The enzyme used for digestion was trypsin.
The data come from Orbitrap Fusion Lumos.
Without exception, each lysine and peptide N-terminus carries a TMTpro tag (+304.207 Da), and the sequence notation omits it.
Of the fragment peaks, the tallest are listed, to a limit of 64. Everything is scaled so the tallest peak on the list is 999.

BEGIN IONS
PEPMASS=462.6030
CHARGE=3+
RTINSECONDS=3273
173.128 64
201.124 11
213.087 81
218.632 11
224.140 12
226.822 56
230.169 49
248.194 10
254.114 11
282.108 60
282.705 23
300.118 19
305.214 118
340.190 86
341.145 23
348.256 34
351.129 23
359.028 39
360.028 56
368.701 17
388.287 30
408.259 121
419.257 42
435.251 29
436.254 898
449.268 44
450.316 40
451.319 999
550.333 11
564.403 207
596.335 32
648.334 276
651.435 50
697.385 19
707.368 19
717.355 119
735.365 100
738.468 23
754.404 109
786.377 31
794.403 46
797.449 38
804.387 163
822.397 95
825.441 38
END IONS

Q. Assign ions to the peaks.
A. 173.128 is SL-CO internal, 201.124 is SL internal, 213.087 is PD internal, 282.108 is PDS-H2O internal, 282.705 is y2^2, 300.118 is PDS internal, 305.214 is whole tag, 408.259 is a1, 436.254 is b1, 451.319 is y1, 564.403 is y2, 648.334 is b3, 651.435 is y3, 707.368 is a4, 717.355 is b4-H2O, 735.365 is b4, 738.468 is y4, 794.403 is a5, 804.387 is b5-H2O, 822.397 is b5

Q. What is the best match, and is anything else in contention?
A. MPDSSLK, very high

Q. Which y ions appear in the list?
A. y1, y2, y3 and y4.

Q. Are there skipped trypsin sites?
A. Missed cleavages: none.

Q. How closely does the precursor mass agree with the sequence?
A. From the calculated m/z, 462.6033, an error of -0.7 ppm follows.

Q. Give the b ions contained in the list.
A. b1, b3, b4 and b5.